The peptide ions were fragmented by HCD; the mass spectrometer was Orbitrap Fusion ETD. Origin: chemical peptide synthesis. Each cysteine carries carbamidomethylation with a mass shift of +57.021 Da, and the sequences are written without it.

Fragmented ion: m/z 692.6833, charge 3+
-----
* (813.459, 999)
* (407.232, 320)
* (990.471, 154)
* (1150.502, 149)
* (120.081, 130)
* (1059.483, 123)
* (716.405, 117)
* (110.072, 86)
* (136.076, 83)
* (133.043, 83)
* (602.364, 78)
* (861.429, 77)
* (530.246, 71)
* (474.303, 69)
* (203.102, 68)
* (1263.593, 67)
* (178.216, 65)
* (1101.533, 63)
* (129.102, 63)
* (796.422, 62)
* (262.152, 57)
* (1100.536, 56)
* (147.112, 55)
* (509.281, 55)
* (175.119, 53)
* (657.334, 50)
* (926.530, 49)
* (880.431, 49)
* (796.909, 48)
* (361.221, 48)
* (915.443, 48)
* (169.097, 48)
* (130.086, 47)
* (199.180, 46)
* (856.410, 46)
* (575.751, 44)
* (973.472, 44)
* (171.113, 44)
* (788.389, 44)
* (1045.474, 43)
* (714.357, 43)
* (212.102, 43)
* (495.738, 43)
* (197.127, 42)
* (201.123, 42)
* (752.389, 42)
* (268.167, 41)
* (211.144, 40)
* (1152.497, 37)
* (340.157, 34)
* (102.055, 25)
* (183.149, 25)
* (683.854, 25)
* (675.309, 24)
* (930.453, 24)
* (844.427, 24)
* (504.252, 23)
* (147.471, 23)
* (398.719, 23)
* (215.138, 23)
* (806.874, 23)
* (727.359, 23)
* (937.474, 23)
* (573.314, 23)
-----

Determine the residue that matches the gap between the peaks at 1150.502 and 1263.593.
The distance between the peaks is 113.091, which fits the residue mass of leucine or isoleucine (L/I), 113.084.

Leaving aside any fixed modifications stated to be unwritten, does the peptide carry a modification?
No, nothing to report.

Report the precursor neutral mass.
A neutral mass of 2075.028 Da follows from (m/z − 1.00728) × 3.

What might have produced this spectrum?
TTIGHFGFECLPNQLVSR
Probability: 99%

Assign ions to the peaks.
{"y1": 175.119, "y2": 262.152, "y3": 361.221, "y4": 474.303, "y5": 602.364, "y6": 716.405, "y7": 813.459, "y7^2+": 407.232, "y8": 926.530, "y16^2+": 937.474, "b2": 203.102, "b6": 657.334, "b7": 714.357, "b8": 861.429, "b9": 990.471, "b9^2+": 495.738, "b10": 1150.502, "b10^2+": 575.751, "b11": 1263.593, "y7-NH3": 796.422, "y7-NH3^2+": 398.719, "int(IG)": 171.113, "int(LP-CO)": 183.149, "int(TI-H2O)": 197.127, "int(LP)": 211.144, "int(PN)": 212.102, "int(TI)": 215.138, "int(PNQ)": 340.157, "imm E": 102.055, "imm H": 110.072, "imm F": 120.081, "imm C(cam)": 133.043}

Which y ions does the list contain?
y1, y2, y3, y4, y5, y6, y7, y8 and y16.

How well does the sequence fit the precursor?
Error in ppm: +1.1 (calculated m/z 692.6826).

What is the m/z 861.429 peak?
What appears at m/z 861.429 is b8, namely the first 8 residues (TTIGHFGF), charge 1+.

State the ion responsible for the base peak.
The identity of the m/z 813.459 peak is y7: the last 7 residues (PNQLVSR), charge 1+.